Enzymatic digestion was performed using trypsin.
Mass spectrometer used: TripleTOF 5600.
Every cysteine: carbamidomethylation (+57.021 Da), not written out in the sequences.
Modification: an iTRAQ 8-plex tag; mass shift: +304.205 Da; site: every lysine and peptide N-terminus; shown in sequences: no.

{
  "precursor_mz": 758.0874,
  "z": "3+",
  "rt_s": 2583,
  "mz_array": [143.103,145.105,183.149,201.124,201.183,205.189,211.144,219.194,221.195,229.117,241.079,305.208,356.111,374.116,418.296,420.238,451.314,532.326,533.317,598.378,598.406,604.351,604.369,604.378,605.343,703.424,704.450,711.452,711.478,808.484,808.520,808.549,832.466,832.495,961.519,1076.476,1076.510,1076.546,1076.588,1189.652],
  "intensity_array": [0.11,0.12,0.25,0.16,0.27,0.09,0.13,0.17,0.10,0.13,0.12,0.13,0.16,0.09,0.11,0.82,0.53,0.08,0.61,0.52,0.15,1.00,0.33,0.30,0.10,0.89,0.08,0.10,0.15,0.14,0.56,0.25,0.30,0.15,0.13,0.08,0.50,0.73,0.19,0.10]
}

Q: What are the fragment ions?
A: 451.314 (y1), 598.378 (y2), 711.478 (y3), 808.520 (y4), 420.238 (b1), 533.317 (b2), 604.369 (b3), 703.424 (b4), 832.466 (b5), 961.519 (b6), 1076.546 (b7), 183.149 (PL-CO internal), 201.124 (LS internal), 211.144 (PL internal), 229.117 (VE internal), 374.116 (EED internal)

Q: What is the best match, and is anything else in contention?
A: DIAVEEDLSSTPLFK
Estimated confidence: 0.99

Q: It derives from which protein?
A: Neutrophil cytosolic factor 4 (FAM151B, A0ABI8AB94), residues 289 to 303.

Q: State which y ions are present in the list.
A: y1, y2, y3 and y4.

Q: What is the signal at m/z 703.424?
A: You are looking at b4 at m/z 703.424, which corresponds to the first 4 residues (DIAV), charge 1+.

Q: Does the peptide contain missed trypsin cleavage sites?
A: No site was missed.